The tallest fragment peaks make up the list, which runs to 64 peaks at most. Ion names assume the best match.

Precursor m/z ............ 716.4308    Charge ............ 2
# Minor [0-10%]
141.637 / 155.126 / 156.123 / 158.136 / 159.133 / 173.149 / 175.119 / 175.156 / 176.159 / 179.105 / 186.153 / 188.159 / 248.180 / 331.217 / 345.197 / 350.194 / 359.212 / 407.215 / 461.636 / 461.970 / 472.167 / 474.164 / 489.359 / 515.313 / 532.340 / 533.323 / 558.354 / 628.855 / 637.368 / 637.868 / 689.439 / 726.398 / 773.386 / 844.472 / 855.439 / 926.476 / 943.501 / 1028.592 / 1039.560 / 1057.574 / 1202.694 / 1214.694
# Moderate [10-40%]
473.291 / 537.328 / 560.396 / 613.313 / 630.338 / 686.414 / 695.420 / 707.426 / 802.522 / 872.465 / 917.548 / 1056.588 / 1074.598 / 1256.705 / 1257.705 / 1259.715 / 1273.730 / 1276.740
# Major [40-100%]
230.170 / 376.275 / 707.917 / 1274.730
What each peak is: 376.275 is y1 +K[+229.1629] | 489.359 is y2 +L | 560.396 is y3 +A | 689.439 is y4 +E | 802.522 is y5 +I | 917.548 is y6 +D | 537.328 is y7 2+ +R | 359.212 is b1 +[+229.1629]-E | 515.313 is b2 +R | 630.338 is b3 +D | 872.465 is b5 +IE | 943.501 is b6 +A | 1056.588 is b7 +L | 613.313 is b3-NH3 | 726.398 is b4-NH3 | 855.439 is b5-NH3 | 926.476 is b6-NH3 | 1039.560 is b7-NH3 | 331.217 is a1 | 844.472 is a5 | 1028.592 is a7 | 707.426 is precursor-H2O 2+ | 707.917 is precursor-NH3 2+ | 230.170 is intact tag
Match: [+229.1629]-ERDIEALK[+229.1629], probability 99%
Modified residues: a TMT 6/10/11-plex tag on the N-terminus and a TMT 6/10/11-plex tag on K8
Formula: C57[13C]8H112N14[15N]2O19
Share of listed intensity explained: 54%
Bond coverage: 7 of 7
Source protein: Cytoskeleton-associated protein 4 (Ckap4, Q8BMK4)
Position in protein: 284-291
Species: Mus musculus
Measured neutral mass: 1430.847 Da
Residues the ladder does not order: none

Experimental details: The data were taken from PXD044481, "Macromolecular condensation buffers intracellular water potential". Species: Mus musculus. Sample details: material: primary lung fibroblasts; tmt channels: control, hypoosmotic, hyperosmotic, low temperature, high temperature (duplicates) mixed in one run. Protease: trypsin. Measured on Q Exactive (HCD).